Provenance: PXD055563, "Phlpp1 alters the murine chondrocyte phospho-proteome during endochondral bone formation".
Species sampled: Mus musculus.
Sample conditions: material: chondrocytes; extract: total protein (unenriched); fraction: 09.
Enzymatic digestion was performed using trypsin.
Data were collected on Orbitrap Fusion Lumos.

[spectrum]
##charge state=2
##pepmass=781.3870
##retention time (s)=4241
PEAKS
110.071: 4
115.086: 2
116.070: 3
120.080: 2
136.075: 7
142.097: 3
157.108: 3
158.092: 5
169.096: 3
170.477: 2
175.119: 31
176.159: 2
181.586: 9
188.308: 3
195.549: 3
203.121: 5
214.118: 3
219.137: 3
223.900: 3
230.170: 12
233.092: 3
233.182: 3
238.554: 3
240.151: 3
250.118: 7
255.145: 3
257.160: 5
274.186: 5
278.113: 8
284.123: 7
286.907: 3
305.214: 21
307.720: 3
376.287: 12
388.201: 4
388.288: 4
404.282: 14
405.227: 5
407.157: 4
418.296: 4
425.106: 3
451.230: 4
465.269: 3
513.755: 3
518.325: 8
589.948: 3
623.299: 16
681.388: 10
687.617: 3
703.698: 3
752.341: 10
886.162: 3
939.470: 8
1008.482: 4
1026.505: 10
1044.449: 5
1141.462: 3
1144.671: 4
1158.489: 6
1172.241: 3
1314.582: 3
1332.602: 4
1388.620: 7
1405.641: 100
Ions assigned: y1 +R 175.119 | y2 +V 274.186 | y3 +M 405.227 | y5 +SM 623.299 | y6 +E 752.341 | y8 +YE 1044.449 | y9 +N 1158.489 | b1 +[TMTpro]-V 404.282 | b2 +N 518.325 | b3 +Y 681.388 | b5 +EE 939.470 | b6 +S 1026.505 | y1-H2O 157.108 | y1-NH3 158.092 | y2-NH3 257.160 | y3-NH3 388.201 | y9-NH3 1141.462 | a1 376.287 | internal-NYE 407.157 | immonium Y 136.075 | tag ion 305.214
Possible identities:
1. [TMTpro]-VNYEESMMVR [99%]
Precursor error: -0.4 ppm
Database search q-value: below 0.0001
From protein: Neuroguidin (Ngdn, Q9DB96)
Protein positions: 239-248
Protein's organism: Mus musculus